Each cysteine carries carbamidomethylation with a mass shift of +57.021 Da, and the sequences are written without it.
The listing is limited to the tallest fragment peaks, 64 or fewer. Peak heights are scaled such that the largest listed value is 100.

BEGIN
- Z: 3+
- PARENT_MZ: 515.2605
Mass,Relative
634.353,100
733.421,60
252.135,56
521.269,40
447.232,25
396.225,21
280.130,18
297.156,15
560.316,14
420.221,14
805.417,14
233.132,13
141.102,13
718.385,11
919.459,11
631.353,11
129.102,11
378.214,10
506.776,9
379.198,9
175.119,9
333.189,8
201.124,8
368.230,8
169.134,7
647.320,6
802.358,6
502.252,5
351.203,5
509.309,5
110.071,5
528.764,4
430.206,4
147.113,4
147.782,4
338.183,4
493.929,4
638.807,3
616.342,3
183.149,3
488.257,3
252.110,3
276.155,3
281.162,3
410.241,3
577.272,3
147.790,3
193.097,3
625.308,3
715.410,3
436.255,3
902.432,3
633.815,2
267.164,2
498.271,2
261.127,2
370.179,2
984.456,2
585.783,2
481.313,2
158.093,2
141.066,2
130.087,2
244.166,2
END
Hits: unassigned

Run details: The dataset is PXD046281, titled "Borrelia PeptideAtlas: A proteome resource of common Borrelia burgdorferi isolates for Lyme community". Sample: Borreliella burgdorferi. Sample conditions: run type: fraction series; strain: B31-5A4; extract: total proteome, high pH reversed-phase fractionation; fraction: fraction 3.